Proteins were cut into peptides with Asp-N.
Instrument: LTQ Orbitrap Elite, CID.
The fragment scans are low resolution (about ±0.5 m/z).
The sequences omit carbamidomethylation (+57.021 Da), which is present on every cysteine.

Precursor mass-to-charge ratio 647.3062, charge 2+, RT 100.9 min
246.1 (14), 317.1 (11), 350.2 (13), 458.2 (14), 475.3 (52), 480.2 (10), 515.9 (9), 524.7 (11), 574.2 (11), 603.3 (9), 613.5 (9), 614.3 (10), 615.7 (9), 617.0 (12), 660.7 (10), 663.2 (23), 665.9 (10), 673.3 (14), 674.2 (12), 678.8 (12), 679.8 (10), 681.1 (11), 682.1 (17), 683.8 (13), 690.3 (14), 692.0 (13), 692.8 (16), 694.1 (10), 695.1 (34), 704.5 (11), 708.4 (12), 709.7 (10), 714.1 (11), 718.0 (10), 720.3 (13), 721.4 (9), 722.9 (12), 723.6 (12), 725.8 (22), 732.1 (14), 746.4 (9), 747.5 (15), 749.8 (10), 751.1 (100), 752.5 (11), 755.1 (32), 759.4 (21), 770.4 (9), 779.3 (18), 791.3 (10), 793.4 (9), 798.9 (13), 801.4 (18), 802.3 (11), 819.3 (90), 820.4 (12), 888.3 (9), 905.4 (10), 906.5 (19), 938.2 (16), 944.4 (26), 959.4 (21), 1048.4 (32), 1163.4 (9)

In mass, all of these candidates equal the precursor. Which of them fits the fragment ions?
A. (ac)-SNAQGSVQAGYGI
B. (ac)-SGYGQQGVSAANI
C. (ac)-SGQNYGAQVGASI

(ac)-SGYGQQGVSAANI, choice B. Totals of matched b and y ions: 1 for A, 12 for B and 2 for C.

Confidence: confident, 99%
Identified fragments: {"819.3": "b8", "475.3": "y5", "1048.4": "b11", "944.4": "y10", "663.2": "b6", "959.4": "b10-18", "759.4": "y8", "906.5": "b9", "801.4": "b8-18", "458.2": "y5-17", "246.1": "y2", "350.2": "b3", "720.3": "b7", "820.4": "b8 isotope", "574.2": "y6", "317.1": "y3", "888.3": "b9-18"}